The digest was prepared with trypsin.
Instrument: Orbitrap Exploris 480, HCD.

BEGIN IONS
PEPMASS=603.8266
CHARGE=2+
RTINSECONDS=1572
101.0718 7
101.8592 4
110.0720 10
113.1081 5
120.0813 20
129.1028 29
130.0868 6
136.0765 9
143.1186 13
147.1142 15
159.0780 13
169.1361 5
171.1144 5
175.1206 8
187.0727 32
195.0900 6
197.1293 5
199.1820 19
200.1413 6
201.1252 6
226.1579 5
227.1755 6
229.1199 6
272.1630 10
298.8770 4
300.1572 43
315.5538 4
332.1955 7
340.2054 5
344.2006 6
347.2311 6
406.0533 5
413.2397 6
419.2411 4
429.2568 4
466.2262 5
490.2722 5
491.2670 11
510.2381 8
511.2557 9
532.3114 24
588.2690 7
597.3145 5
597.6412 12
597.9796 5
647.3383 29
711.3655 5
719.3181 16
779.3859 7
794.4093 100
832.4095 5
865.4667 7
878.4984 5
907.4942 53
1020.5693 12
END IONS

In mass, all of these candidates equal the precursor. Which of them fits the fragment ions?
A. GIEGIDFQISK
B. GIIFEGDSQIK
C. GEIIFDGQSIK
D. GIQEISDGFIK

(C)

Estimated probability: 99%
Labelled peaks: {"147.11": "y1", "347.23": "y3", "532.31": "y5", "647.34": "y6", "794.41": "y7", "907.49": "y8", "1020.57": "y9", "187.07": "b2", "300.16": "b3", "413.24": "b4", "129.10": "y1-H2O", "130.09": "y1-NH3", "159.08": "a2", "272.16": "a3", "199.18": "internal II-CO", "201.13": "internal SI", "227.18": "internal II", "101.07": "imm Q", "120.08": "imm F"}